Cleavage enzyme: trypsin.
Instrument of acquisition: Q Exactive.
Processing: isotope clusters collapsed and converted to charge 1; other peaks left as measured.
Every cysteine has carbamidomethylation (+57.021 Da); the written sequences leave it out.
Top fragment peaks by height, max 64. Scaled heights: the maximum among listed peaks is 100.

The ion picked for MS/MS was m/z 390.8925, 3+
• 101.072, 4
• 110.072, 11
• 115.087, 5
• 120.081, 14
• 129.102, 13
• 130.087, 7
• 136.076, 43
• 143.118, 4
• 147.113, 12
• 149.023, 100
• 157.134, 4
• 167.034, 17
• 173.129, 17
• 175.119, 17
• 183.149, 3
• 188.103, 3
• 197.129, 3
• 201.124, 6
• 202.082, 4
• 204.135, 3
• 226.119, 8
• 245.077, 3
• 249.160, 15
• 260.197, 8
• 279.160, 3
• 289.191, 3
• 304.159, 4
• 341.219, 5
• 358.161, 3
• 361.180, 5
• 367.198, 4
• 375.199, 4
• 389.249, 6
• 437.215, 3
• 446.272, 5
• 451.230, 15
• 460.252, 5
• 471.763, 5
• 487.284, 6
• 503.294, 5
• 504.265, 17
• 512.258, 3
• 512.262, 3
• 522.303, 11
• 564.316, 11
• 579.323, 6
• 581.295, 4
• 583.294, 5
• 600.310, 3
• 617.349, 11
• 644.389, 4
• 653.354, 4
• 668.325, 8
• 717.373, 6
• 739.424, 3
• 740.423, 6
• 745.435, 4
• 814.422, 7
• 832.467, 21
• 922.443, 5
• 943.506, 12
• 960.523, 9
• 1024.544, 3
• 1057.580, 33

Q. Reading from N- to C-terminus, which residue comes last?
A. Lysine, i.e. K.

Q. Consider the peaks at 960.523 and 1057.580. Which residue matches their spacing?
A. The spacing comes out at 97.057. That corresponds to proline (P), residue mass 97.053.

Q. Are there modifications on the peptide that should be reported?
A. No.

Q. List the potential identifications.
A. LPQSTFRPPK, probability 99%

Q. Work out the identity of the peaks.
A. {"101.072": "immonium Q", "120.081": "immonium F", "129.102": "y1-H2O", "130.087": "y1-NH3", "147.113": "y1", "183.149": "a2", "249.160": "y4++", "341.219": "y3", "471.763": "y8-H2O++", "504.265": "b9-NH3++", "644.389": "y5", "745.435": "y6", "832.467": "y7", "943.506": "y8-NH3", "960.523": "y8", "1057.580": "y9"}

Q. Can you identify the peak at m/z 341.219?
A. m/z 341.219 corresponds to y3, i.e. the last 3 residues (PPK), charge 1+.

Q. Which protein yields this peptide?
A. Ubiquitin carboxyl-terminal hydrolase, putative (Tb11.01.4060, Q382V7), residues 290 to 299.